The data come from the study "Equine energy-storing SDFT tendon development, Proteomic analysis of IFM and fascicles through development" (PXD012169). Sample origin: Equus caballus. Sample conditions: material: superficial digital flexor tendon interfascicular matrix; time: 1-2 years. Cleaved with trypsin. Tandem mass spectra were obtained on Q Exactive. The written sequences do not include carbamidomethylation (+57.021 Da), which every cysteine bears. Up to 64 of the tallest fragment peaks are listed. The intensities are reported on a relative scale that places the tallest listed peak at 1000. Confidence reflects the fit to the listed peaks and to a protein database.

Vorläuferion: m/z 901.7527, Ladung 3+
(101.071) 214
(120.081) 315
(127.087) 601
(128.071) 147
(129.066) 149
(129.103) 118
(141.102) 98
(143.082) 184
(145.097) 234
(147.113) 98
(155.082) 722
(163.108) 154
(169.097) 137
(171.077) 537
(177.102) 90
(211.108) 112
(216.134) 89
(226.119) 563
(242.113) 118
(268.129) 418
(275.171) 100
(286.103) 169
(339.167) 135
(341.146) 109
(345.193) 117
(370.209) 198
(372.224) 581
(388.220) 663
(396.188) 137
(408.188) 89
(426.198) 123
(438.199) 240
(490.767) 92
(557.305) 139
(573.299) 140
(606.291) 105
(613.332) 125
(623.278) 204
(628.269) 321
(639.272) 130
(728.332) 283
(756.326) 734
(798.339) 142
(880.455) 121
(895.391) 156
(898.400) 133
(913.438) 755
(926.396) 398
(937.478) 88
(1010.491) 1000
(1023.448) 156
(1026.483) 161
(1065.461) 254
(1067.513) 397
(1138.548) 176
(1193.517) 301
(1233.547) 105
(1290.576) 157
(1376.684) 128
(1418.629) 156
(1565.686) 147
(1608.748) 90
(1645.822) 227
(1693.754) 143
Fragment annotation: 1010.491 -> y11+; 913.438 -> y10+; 756.326 -> b8+; 155.082 -> GP internal; 388.220 -> y4+; 127.087 -> GP-CO internal; 226.119 -> GPA internal; 171.077 -> P[+15.9949]G internal; 268.129 -> P[+15.9949]GP internal; 926.396 -> b10+; 1067.513 -> y12+; 628.269 -> P[+15.9949]GDRGE internal; 120.081 -> imm. F; 1193.517 -> b13+; 728.332 -> a8+; 438.199 -> P[+15.9949]GPP[+15.9949]G internal; 101.071 -> a2+; 370.209 -> y4-H2O+; 143.082 -> P[+15.9949]G-CO internal; 1138.548 -> y13+; 286.103 -> P[+15.9949]GD internal; 1290.576 -> b14+; 1418.629 -> b16+; 1023.448 -> b11+; 129.066 -> b2+; 1565.686 -> b17+; 1693.754 -> b19+; 573.299 -> y6+; 396.188 -> P[+15.9949]GPAG internal; 169.097 -> PA internal; 339.167 -> P[+15.9949]GPA internal; 898.400 -> a10+; 129.103 -> y1-H2O+; 242.113 -> b3+; 211.108 -> PP[+15.9949] internal; 341.146 -> PGAD internal; 275.171 -> y3+; 141.102 -> PA-CO internal; 147.113 -> y1+
Plausible peptides:
1. GAP[+15.9949]GDRGEP[+15.9949]GPP[+15.9949]GPAGFAGPPGADGQP[+15.9949]GAK - leaning
2. GAP[+15.9949]GDRGEP[+15.9949]GPP[+15.9949]GPAGFAGPP[+15.9949]GADGQPGAK - doubtful
These differ only in where the modification sits.
Precursor neutral mass: 2702.236 Da